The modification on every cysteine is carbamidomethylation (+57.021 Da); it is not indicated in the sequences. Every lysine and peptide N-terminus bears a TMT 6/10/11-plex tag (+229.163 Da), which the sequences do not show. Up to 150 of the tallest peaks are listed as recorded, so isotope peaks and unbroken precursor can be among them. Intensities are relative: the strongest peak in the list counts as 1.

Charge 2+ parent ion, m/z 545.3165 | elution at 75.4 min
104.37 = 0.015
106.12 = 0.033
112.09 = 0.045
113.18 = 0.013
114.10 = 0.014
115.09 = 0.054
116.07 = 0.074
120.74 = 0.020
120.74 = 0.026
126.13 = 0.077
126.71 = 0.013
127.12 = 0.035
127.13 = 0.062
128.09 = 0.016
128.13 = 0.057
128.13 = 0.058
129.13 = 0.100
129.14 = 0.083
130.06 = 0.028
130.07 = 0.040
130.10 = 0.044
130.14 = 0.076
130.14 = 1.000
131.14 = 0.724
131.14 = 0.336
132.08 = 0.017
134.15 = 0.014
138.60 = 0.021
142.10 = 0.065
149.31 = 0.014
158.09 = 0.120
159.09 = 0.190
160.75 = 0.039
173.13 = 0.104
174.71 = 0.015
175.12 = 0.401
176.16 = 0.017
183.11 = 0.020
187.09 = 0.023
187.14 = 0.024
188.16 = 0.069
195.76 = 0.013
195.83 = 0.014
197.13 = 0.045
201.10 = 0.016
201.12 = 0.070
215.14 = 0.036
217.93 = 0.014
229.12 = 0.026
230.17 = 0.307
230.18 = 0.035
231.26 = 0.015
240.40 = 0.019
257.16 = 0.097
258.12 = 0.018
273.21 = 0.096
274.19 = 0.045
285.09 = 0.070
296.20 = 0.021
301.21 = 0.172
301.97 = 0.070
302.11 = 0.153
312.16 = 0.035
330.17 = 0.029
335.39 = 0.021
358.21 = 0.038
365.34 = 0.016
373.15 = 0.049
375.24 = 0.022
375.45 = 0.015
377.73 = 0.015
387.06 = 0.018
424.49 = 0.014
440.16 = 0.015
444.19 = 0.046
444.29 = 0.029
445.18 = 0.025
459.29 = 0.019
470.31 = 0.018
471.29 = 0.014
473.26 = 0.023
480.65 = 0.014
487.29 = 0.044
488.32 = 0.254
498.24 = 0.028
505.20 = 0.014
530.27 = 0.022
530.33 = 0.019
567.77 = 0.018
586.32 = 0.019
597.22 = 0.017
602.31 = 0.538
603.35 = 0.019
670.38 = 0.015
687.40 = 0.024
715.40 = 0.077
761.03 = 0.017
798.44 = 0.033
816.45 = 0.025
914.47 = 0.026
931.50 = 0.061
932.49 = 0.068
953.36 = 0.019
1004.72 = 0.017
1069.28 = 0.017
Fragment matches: {"175.12": "y1 +R", "274.19": "y2 +V", "375.24": "y3 +T", "488.32": "y4 +I", "603.35": "y5 +D", "301.21": "b1 +A", "487.29": "b2 +W", "602.31": "b3 +D", "715.40": "b4 +I", "816.45": "b5 +T", "158.09": "y1-NH3", "257.16": "y2-NH3", "358.21": "y3-NH3", "470.31": "y4-H2O", "471.29": "y4-NH3", "586.32": "y5-NH3", "798.44": "b5-H2O", "273.21": "a1", "459.29": "a2", "687.40": "a4", "173.13": "internal TV-CO", "183.11": "internal TV-H2O", "187.14": "internal IT-CO", "197.13": "internal IT-H2O", "201.12": "internal TV", "215.14": "internal IT", "229.12": "internal DI", "302.11": "internal WD", "312.16": "internal DIT-H2O", "330.17": "internal DIT", "112.09": "immonium R-NH3", "159.09": "immonium W", "230.17": "tag ion", "126.13": "reporter", "127.12": "reporter", "127.13": "reporter", "128.13": "reporter", "128.13": "reporter", "129.13": "reporter", "129.14": "reporter", "130.14": "reporter", "130.14": "reporter", "131.14": "reporter", "131.14": "reporter"}
Call: AWDITVR (confidence 0.99)
Modified residues: only the fixed ones
Elemental formula: C47[13C]4H81N12[15N]O13
Intensity explained: 78%
Cleavages seen: 6 of 6
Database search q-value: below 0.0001
Stretches of unproven order: none

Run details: Sample origin: Drosophila melanogaster. The peptides come from proteins digested with trypsin. Fragmentation type: HCD.